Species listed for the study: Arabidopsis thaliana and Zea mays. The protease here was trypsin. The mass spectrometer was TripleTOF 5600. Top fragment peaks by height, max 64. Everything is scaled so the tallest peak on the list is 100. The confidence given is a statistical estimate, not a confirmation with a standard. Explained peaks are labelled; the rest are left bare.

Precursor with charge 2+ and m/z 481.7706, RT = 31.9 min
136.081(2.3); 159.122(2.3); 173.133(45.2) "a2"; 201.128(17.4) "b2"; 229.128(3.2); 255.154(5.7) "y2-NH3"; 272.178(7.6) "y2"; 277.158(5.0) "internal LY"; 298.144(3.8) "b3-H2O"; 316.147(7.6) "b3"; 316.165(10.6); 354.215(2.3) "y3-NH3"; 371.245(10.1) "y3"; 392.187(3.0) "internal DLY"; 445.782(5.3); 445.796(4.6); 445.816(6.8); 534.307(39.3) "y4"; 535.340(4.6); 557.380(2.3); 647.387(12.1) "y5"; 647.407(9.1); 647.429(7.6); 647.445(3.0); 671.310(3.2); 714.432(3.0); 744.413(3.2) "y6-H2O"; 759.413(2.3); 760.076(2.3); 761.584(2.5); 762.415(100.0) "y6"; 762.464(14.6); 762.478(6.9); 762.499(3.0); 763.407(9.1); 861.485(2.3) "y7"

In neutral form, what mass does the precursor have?
961.527 Da, where the mass equals 2 times (m/z − 1.00728).

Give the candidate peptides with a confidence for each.
TVDLYVPR (99%)

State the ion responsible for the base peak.
That's y6 at m/z 762.415, in other words the last 6 residues (DLYVPR), charge 1+.

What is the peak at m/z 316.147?
m/z 316.147, ion b3, the first 3 residues (TVD), charge 1+.

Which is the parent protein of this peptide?
Small ribosomal subunit protein eS21 (RPS21, Q41852, Zea mays), residues 8 to 15; the same sequence is also encoded elsewhere (other genes: 18).